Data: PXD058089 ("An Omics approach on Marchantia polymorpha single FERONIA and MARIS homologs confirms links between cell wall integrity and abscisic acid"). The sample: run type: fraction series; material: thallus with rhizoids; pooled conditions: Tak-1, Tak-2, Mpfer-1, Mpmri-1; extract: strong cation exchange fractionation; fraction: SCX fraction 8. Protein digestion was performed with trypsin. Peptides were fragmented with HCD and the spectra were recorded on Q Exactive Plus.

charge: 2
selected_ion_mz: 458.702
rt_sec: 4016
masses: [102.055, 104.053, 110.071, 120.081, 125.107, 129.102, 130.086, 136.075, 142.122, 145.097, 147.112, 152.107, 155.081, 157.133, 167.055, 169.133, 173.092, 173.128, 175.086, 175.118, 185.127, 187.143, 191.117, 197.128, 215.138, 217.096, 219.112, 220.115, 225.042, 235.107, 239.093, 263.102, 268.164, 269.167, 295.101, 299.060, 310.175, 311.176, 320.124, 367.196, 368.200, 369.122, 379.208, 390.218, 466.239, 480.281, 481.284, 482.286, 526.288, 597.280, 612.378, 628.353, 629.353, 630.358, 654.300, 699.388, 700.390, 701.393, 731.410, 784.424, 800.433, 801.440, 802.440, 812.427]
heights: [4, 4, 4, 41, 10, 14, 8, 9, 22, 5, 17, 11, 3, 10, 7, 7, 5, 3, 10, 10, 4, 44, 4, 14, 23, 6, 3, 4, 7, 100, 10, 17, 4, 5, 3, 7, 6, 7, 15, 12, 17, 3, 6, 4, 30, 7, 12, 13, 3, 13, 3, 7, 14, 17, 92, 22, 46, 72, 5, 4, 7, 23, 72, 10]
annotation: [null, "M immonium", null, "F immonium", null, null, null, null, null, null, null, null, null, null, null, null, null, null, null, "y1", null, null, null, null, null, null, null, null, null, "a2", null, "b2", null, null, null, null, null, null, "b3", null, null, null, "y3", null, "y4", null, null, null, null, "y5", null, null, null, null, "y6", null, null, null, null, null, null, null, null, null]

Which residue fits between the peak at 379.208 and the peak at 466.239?
That is a gap of 87.031, so it matches serine (S) (residue mass 87.032).

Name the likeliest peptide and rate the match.
DFGMSGFR
Confidence in the match: very high
Close rivals: n/a

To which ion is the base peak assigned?
m/z 235.107 corresponds to a2, i.e. the first 2 residues (DF), charge 1+, minus CO.

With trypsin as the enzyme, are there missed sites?
None were missed.

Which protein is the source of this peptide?
Aminotransferase class I/classII large domain-containing protein (Mp_1g17180, A0AAF6AR45), residues 290 to 297; the same sequence is also encoded elsewhere (other genes: 1).

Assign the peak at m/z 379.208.
Peak at m/z 379.208, assigned y3: the last 3 residues (GFR), charge 1+.